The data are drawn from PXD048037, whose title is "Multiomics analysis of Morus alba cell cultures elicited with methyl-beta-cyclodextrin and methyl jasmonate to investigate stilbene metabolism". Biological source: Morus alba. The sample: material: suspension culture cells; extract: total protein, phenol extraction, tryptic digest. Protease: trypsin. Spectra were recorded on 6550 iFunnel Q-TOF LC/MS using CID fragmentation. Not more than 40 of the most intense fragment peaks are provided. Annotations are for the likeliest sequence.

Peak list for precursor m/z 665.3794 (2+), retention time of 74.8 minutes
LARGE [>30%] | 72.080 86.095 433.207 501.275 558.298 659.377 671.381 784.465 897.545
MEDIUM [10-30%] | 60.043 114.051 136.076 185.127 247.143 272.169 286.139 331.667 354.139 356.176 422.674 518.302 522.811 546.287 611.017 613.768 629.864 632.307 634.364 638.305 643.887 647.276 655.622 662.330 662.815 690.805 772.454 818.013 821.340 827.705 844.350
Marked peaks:
ion	m/z
y2 +PR	272.169
y4 +TQ	501.275
y5 +G	558.298
y6 +I	671.381
y7 +L	784.465
y8 +L	897.545
y9^2 +F	522.811
y11^2 +DV	629.864
b3 +ADV	286.139
b4 +F	433.207
b5 +L	546.287
b6 +L	659.377
b7 +I	772.454
internal VF	247.143
imm V	72.080
imm L/I	86.095
Top hit: ADVFLLIGTQPR, 99%
Modified residues: none | Elemental formula: C61H100N16O17 | Calculated mass: 1328.7452 Da | Matched intensity: 64% | Bond coverage: 8 of 11 | Order taken from the database: D2-V3, T9-Q10, P11-R12